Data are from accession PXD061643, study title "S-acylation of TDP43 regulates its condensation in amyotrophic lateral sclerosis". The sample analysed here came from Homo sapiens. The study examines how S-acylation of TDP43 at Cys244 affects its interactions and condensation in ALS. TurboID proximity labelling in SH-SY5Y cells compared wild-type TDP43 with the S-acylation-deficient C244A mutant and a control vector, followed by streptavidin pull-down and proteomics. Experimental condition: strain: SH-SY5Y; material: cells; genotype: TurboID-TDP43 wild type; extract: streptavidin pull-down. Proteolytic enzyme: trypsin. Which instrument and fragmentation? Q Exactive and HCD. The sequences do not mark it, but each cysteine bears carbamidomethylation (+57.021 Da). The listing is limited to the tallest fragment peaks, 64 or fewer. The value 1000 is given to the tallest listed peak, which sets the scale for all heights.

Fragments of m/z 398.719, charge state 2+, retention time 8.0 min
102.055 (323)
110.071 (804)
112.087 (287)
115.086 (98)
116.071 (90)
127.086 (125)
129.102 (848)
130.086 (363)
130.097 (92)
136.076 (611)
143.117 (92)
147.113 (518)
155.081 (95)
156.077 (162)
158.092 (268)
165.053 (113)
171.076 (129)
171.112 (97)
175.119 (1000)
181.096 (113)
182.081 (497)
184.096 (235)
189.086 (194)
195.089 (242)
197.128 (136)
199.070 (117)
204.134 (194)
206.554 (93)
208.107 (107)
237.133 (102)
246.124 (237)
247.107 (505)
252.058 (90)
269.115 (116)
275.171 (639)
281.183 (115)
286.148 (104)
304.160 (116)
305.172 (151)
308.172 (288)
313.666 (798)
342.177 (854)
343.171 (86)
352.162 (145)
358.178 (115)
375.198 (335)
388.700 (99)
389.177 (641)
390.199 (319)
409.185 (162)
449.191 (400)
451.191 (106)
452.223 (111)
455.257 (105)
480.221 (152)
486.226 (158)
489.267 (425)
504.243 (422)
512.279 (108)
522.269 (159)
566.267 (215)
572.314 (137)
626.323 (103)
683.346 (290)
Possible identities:
1. IGHVNEK 0.70
2. IHGVNEK 0.05
The order of two neighbouring residues is in doubt.
Measured neutral mass: 795.423 Da
Peak annotations (first sequence): 102.055 imm(E), 110.071 imm(H), 129.102 y1-H2O, 130.086 y1-NH3, 143.117 a2, 147.113 y1, 171.112 b2, 308.172 b3, 313.666 y5^2, 342.177 y6^2, 390.199 y3, 480.221 internal-HVNE, 489.267 y4, 626.323 y5, 683.346 y6